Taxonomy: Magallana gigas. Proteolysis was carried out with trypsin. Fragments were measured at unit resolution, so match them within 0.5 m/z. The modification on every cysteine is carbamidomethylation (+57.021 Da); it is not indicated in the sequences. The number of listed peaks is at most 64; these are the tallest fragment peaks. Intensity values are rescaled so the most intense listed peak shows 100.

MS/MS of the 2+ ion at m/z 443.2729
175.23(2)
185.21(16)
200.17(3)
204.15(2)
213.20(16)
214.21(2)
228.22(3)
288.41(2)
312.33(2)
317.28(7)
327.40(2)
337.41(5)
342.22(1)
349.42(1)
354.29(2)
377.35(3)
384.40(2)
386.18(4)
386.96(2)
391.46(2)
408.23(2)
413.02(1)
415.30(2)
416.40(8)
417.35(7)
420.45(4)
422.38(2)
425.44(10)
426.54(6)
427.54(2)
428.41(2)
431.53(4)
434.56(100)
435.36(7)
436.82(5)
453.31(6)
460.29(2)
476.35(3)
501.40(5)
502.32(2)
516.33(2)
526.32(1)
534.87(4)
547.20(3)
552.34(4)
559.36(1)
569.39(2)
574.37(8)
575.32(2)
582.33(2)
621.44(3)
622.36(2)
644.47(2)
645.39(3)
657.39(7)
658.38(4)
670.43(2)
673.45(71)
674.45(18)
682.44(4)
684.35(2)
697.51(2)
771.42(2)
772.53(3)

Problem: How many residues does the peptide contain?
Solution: It has 8 residues.

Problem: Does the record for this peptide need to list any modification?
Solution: None.

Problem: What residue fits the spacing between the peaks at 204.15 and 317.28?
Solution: gap=113.13; residue=leucine or isoleucine (L/I); residue mass=113.08

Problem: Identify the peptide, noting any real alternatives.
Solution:
1. LVVQELGK [highly likely, 95%]

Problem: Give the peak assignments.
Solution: 185.21 -> a(2), 204.15 -> y(2), 213.20 -> b(2), 312.33 -> b(3), 317.28 -> y(3), 434.56 -> precursor-H2O(2+), 552.34 -> b(5)-NH3, 569.39 -> b(5), 574.37 -> y(5), 575.32 -> y(5) iso1, 673.45 -> y(6), 674.45 -> y(6) iso1, 682.44 -> b(6), 772.53 -> y(7)